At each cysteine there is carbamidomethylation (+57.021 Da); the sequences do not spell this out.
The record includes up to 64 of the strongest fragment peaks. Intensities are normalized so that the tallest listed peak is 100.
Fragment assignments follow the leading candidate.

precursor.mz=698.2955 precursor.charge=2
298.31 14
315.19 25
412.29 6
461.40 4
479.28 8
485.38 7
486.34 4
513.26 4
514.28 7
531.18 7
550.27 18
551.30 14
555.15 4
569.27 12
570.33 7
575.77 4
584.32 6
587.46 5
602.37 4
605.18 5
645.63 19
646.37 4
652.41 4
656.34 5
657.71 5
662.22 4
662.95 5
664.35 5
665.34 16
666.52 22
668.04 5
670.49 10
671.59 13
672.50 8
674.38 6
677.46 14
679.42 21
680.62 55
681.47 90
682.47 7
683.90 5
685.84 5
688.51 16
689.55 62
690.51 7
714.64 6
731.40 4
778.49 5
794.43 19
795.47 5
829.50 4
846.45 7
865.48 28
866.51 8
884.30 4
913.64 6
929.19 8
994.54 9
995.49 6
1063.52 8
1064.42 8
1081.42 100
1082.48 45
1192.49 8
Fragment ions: b2+ 315.19; y4+ 479.28; b4-H2O+ 513.26; b4-NH3+ 514.28; b4+ 531.18; y5+ 550.27; b5-H2O+ 584.32; b5+ 602.37; y6+ 665.34; precursor-H2O++ 689.55; b6+ 731.40; y7+ 794.43; y7+ M+1 795.47; b7+ 846.45; y8+ 865.48; y8+ M+1 866.51; y9+ 994.54; y9+ M+1 995.49; y10-H2O+ 1063.52; y10+ 1081.42; y10+ M+1 1082.48; b10+ 1192.49
Leading candidate: WQSEAEDAM(+15.99)QGK
Match confidence: secure, 99%
Formula: C57H86N16O23S
Mass error: -0.6 ppm
Share of listed intensity explained: 47%
Cleavages seen: 8 of 11
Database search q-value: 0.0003
Protein: HECT domain E3 ubiquitin protein ligase 4 (Hectd4, E9Q2E4)
Residues: 1391-1402
Species: Mus musculus
Residues whose order the peaks leave open: W1-Q2, M9-Q10, G11-K12

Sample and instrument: The sample comes from Mus musculus. Sample conditions: run type: fraction series; material: brain; extract: whole proteome, in-gel tryptic digest; fraction: 1. Digestion: trypsin. Measured on LTQ Orbitrap (CID). Expect fragment mass errors of up to 0.5 m/z.